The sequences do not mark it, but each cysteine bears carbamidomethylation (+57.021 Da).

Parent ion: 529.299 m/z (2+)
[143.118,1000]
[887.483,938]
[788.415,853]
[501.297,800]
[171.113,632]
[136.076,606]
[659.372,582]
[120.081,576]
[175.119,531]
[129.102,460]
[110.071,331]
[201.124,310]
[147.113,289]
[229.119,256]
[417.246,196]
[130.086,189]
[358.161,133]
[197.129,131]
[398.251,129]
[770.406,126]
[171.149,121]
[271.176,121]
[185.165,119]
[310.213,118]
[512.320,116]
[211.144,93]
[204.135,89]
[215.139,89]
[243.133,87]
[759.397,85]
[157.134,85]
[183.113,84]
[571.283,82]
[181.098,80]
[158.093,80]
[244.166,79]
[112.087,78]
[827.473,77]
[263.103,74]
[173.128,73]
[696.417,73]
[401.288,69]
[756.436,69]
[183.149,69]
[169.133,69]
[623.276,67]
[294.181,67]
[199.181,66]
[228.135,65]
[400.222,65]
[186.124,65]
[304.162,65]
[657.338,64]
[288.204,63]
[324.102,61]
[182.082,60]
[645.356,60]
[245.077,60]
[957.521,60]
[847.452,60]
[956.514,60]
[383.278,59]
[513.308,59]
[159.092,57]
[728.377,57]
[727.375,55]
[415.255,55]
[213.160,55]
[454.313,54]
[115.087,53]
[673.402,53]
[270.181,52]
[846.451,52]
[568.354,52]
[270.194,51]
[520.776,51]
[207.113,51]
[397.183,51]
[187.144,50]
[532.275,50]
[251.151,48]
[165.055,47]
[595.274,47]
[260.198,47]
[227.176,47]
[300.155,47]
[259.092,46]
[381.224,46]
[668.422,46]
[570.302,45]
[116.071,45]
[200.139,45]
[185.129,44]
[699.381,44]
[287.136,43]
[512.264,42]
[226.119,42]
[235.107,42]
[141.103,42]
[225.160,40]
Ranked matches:
1. AVVEEIIER: 99%
Modifications: none; Chemical formula: C46H80N12O16; Intensity explained: 39%; Cleavages seen: 6 of 8; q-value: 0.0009; Neutral mass: 1056.583 Da
Assignments: y1 175.119, y2 304.162, y3 417.246, y5 659.372, y6 788.415, y7 887.483, b2 171.113, b3 270.181, y1-NH3 158.093, y2-NH3 287.136, y3-NH3 400.222, y4-H2O 512.320, y4-NH3 513.308, y6-H2O 770.406, a2 143.118, int. VEE 358.161, immonium R-NH3 112.087

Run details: Proteins were subjected to digestion with trypsin. Instrument: Orbitrap Exploris 480; fragmentation: HCD.